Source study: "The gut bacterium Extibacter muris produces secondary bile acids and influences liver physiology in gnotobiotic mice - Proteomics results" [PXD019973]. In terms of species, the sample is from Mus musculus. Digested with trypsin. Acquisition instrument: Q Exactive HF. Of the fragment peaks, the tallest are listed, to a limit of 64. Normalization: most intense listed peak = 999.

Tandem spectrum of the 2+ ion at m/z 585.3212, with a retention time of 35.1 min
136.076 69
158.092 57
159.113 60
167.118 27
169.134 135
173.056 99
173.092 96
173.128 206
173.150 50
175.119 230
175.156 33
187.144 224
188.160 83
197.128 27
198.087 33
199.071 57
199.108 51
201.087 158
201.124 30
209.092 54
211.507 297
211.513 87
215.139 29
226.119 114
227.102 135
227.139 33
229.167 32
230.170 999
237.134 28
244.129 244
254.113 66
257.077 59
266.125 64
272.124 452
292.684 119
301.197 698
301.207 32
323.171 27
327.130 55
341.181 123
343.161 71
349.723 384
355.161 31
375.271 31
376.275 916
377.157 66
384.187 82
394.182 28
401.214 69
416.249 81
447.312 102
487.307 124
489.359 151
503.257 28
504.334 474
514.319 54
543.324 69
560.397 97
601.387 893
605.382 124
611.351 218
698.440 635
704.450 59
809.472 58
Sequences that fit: {"DGVAEPPQK(tmt)": "99%"}
Modifications: a TMT 6/10/11-plex tag on K9
Chemical formula: C48[13C]4H85N12[15N]O17
Mass error: -1.1 ppm
Intensity explained: 59%
Cleavages seen: 7 of 8
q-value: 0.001
Source protein: Starch-binding domain-containing protein 1 (Stbd1, Q8C7E7)
Neutral mass: 1168.628 Da
Stretches of unproven order: D1-G2
Assigned peaks: cleaved tag at 230.170, y1 at 376.275, y3 at 601.387, y4 at 698.440, y2 at 504.334, b3 at 272.124, y4++ at 349.723, a3 at 244.129, AE internal at 201.087, EP internal at 227.102, y2-NH3 at 487.307, PQ internal at 226.119, b2 at 173.056, AE-CO internal at 173.092, b4 at 343.161, b3-H2O at 254.113, y5-H2O at 809.472, EP-H2O internal at 209.092, EP-CO internal at 199.108, PPQ internal at 323.171